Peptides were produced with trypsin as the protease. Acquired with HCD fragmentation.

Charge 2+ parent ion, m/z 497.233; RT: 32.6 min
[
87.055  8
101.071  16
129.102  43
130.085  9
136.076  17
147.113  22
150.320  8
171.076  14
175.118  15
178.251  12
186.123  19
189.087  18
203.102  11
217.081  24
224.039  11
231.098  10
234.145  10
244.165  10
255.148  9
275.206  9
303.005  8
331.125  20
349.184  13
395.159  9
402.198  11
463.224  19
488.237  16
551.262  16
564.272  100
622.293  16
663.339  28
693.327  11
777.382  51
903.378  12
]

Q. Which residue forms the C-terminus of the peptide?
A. It is arginine (R).

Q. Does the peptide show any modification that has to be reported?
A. Negative.

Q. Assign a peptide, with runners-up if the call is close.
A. TDNVTNSSR
Est. probability: 0.99

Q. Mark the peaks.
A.
| m/z | ion |
|---|---|
| 87.055 | immonium N |
| 175.118 | y1 |
| 189.087 | a2 |
| 217.081 | b2 |
| 331.125 | b3 |
| 349.184 | y3 |
| 402.198 | int. VTNS |
| 463.224 | y4 |
| 564.272 | y5 |
| 663.339 | y6 |
| 777.382 | y7 |

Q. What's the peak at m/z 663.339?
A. The peak at m/z 663.339 is y6: the last 6 residues (VTNSSR), charge 1+.